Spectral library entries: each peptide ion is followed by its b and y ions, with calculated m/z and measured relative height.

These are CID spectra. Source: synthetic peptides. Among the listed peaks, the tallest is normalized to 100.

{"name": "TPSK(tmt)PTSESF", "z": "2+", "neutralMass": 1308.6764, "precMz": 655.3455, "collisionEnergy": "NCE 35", "ms2": [[199.108, 3.00, "b2"], [253.118, 10.00, "y2"], [286.140, 5.00, "b3"], [370.729, 2.00, "b5²⁺"], [382.161, 2.00, "y3"], [421.253, 4.00, "b6²⁺"], [464.769, 8.00, "b7²⁺"], [469.193, 6.00, "y4"], [512.779, 7.00, "y7²⁺"], [529.290, 33.01, "b8²⁺"], [556.295, 11.00, "y8²⁺"], [570.241, 3.00, "y5"], [572.806, 49.00, "b9²⁺"], [604.822, 34.01, "y9²⁺"], [643.398, 100.00, "b4"], [667.293, 79.00, "y6"], [740.450, 4.00, "b5"], [841.498, 13.00, "b6"], [928.530, 8.00, "b7"], [1024.551, 8.00, "y7"], [1057.573, 11.00, "b8"], [1111.583, 8.00, "y8"]]}

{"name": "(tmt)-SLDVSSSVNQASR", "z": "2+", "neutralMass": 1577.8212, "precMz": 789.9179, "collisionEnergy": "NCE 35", "ms2": [[317.202, 11.00, "b1"], [333.188, 1.00, "y3"], [430.286, 9.00, "b2"], [461.247, 2.00, "y4"], [545.313, 100.00, "b3"], [575.290, 5.00, "y5"], [644.382, 18.01, "b4"], [674.358, 4.00, "y6"], [731.414, 11.00, "b5"], [761.390, 7.00, "y7"], [818.446, 5.00, "b6"], [848.422, 9.00, "y8"], [905.478, 7.00, "b7"], [935.454, 26.00, "y9"], [1004.546, 6.00, "b8"], [1034.522, 75.98, "y10"], [1118.589, 6.00, "b9"], [1149.549, 14.00, "y11"], [1246.648, 3.00, "b10"], [1262.634, 8.00, "y12"], [1317.685, 2.00, "b11"], [1404.717, 5.00, "b12"]]}

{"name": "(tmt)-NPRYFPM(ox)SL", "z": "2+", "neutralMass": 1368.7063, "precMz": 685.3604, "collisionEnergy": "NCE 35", "ms2": [[576.297, 33.33, "b7²⁺"], [597.367, 100.00, "b3"], [907.499, 33.33, "b5"], [1026.508, 33.33, "y8"]]}

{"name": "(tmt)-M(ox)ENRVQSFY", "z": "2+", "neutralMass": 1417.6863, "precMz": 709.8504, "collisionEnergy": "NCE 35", "ms2": [[329.150, 7.00, "y2"], [377.206, 6.00, "b1"], [388.700, 7.00, "b4²⁺"], [400.208, 1.00, "y6²⁺"], [416.182, 6.00, "y3"], [438.234, 4.00, "b5²⁺"], [502.263, 16.00, "b6²⁺"], [506.248, 28.00, "b2"], [544.240, 3.00, "y4"], [545.779, 24.00, "b7²⁺"], [619.313, 100.00, "b8²⁺"], [620.291, 18.01, "b3"], [643.309, 4.00, "y5"], [776.392, 5.00, "b4"], [799.410, 3.00, "y6"], [875.461, 5.00, "b5"], [913.453, 54.00, "y7"], [1003.519, 6.00, "b6"], [1042.495, 11.00, "y8"], [1090.551, 4.00, "b7"]]}

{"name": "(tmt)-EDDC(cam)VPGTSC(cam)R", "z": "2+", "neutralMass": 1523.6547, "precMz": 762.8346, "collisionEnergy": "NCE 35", "ms2": [[335.150, 1.00, "y2"], [359.213, 8.00, "b1"], [422.182, 3.00, "y3"], [474.240, 41.99, "b2"], [523.229, 2.00, "y4"], [526.218, 1.00, "y9²⁺"], [580.251, 3.00, "y5"], [589.267, 100.00, "b3"], [677.304, 56.01, "y6"], [749.297, 22.00, "b4"], [776.372, 5.00, "y7"], [848.366, 52.00, "b5"], [936.403, 91.02, "y8"], [945.419, 1.00, "b6"], [1002.440, 4.00, "b7"], [1051.430, 34.01, "y9"], [1103.488, 4.00, "b8"], [1166.457, 11.00, "y10"], [1190.520, 2.00, "b9"], [1350.550, 5.00, "b10"]]}

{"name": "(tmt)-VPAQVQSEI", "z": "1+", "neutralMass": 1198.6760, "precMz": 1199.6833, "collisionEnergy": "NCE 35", "ms2": [[426.291, 3.00, "b2"], [476.235, 2.00, "y4"], [497.328, 8.00, "b3"], [575.304, 2.00, "y5"], [625.387, 37.99, "b4"], [703.362, 2.00, "y6"], [724.456, 41.99, "b5"], [852.514, 42.99, "b6"], [871.452, 100.00, "y8"], [939.546, 25.00, "b7"], [1068.589, 79.00, "b8"]]}

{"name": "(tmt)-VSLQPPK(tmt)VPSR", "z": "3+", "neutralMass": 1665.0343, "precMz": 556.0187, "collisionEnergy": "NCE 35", "ms2": [[175.119, 6.41, "y1"], [329.239, 16.66, "b1"], [359.204, 11.54, "y3"], [408.269, 1.28, "y5²⁺"], [416.271, 12.82, "b2"], [456.795, 5.13, "y6²⁺"], [458.272, 5.13, "y4"], [505.321, 89.75, "y7²⁺"], [529.355, 28.20, "b3"], [569.351, 5.13, "y8²⁺"], [604.892, 33.33, "b7²⁺"], [625.893, 8.97, "y9²⁺"], [654.426, 50.00, "b8²⁺"], [657.413, 64.11, "b4"], [669.409, 48.71, "y10²⁺"], [702.953, 1.28, "b9²⁺"], [746.469, 35.89, "b10²⁺"], [754.466, 100.00, "b5"], [815.530, 1.28, "y5"], [851.519, 2.56, "b6"], [912.583, 10.25, "y6"], [1009.636, 32.06, "y7"], [1137.694, 2.56, "y8"]]}

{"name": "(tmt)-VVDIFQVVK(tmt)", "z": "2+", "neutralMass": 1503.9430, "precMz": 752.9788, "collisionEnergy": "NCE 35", "ms2": [[329.239, 24.00, "b1"], [376.276, 68.02, "y1"], [428.307, 14.00, "b2"], [475.344, 26.00, "y2"], [539.329, 2.00, "y7²⁺"], [543.334, 100.00, "b3"], [574.413, 21.00, "y3"], [656.418, 32.01, "b4"], [702.471, 30.00, "y4"], [803.486, 16.00, "b5"], [849.540, 37.01, "y5"], [931.545, 24.00, "b6"], [962.624, 75.00, "y6"], [1030.613, 24.00, "b7"], [1077.651, 23.00, "y7"], [1129.682, 34.01, "b8"], [1176.719, 28.00, "y8"]]}

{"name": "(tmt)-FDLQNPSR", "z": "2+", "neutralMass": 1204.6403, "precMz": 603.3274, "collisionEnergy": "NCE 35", "ms2": [[175.119, 10.00, "y1"], [357.698, 2.00, "y6²⁺"], [359.204, 10.00, "y3"], [377.239, 10.00, "b1"], [473.247, 9.00, "y4"], [492.266, 100.00, "b2"], [605.350, 2.00, "b3"], [714.389, 100.00, "y6"], [733.408, 26.00, "b4"], [829.416, 18.99, "y7"], [847.451, 46.00, "b5"], [944.504, 2.00, "b6"], [1031.536, 36.01, "b7"]]}

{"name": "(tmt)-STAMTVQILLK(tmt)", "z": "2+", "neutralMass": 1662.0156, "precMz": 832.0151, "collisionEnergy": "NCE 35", "ms2": [[317.202, 9.00, "b1"], [376.276, 75.98, "y1"], [418.250, 18.01, "b2"], [489.360, 100.00, "y2"], [602.444, 68.02, "y3"], [620.328, 45.00, "b4"], [715.528, 47.00, "y4"], [721.375, 52.00, "b5"], [820.444, 30.00, "b6"], [843.586, 38.99, "y5"], [942.655, 48.00, "y6"], [948.502, 83.01, "b7"], [1043.703, 54.00, "y7"], [1061.586, 66.99, "b8"], [1174.743, 96.00, "y8"], [1245.780, 17.00, "y9"], [1287.754, 36.01, "b10"], [1346.828, 16.00, "y10"]]}

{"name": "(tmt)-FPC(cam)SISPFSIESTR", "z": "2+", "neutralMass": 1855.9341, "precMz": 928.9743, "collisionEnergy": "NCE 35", "ms2": [[363.199, 7.00, "y3"], [377.239, 32.01, "b1"], [492.241, 3.00, "y4"], [605.325, 2.00, "y5"], [634.322, 4.00, "b3"], [692.357, 4.00, "y6"], [721.354, 10.00, "b4"], [740.859, 7.00, "y13²⁺"], [834.438, 18.01, "b5"], [839.426, 2.00, "y7"], [921.470, 4.00, "b6"], [936.479, 17.00, "y8"], [1023.511, 27.00, "y9"], [1136.595, 8.00, "y10"], [1165.591, 4.00, "b8"], [1223.627, 12.00, "y11"], [1252.623, 3.00, "b9"], [1365.707, 3.00, "b10"], [1383.657, 5.00, "y12"], [1480.710, 100.00, "y13"], [1494.750, 9.00, "b11"], [1581.782, 1.00, "b12"], [1682.830, 3.00, "b13"]]}

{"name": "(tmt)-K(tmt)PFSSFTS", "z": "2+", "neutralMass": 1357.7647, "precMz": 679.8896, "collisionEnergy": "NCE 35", "ms2": [[207.098, 1.00, "y2"], [459.794, 12.00, "b4²⁺"], [503.310, 20.00, "b5²⁺"], [576.845, 42.99, "b6²⁺"], [587.428, 41.99, "b1"], [627.368, 100.00, "b7²⁺"], [772.351, 16.00, "y7"], [831.549, 3.00, "b3"], [918.581, 2.00, "b4"], [1005.613, 3.00, "b5"], [1152.682, 3.00, "b6"]]}

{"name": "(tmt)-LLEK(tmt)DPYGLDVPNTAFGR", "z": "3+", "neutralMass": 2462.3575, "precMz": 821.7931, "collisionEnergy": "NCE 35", "ms2": [[343.254, 3.00, "b1"], [456.338, 2.00, "b2"], [471.823, 4.00, "b4²⁺"], [529.337, 100.00, "b5²⁺"], [577.863, 1.00, "b6²⁺"], [585.381, 5.00, "b3"], [659.395, 6.00, "b7²⁺"], [687.905, 4.00, "b8²⁺"], [744.447, 6.00, "b9²⁺"], [762.389, 13.00, "y7"], [801.961, 46.00, "b10²⁺"], [851.495, 12.00, "b11²⁺"], [861.458, 25.00, "y8"], [900.021, 2.00, "b12²⁺"], [939.999, 4.00, "y15²⁺"], [976.485, 4.00, "y9"], [1004.521, 2.00, "y16²⁺"], [1043.085, 2.00, "b15²⁺"], [1057.666, 4.00, "b5"], [1061.062, 6.00, "y17²⁺"], [1089.569, 1.00, "y10"], [1145.130, 3.00, "b17²⁺"], [1146.590, 7.00, "y11"], [1154.719, 10.00, "b6"], [1406.706, 36.01, "y13"]]}

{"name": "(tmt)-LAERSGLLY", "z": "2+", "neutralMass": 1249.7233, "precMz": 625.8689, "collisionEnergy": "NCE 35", "ms2": [[182.081, 2.00, "y1"], [295.165, 10.00, "y2"], [343.254, 15.00, "b1"], [350.221, 13.00, "b4²⁺"], [393.737, 5.00, "b5²⁺"], [408.249, 2.00, "y3"], [414.291, 11.00, "b2"], [422.248, 8.00, "b6²⁺"], [465.271, 25.00, "y4"], [478.790, 50.98, "b7²⁺"], [535.332, 100.00, "b8²⁺"], [543.334, 62.01, "b3"], [552.303, 1.00, "y5"], [699.435, 3.00, "b4"], [708.404, 25.00, "y6"], [837.446, 6.00, "y7"], [843.489, 2.00, "b6"], [908.484, 39.99, "y8"], [956.573, 13.00, "b7"], [1069.657, 6.00, "b8"]]}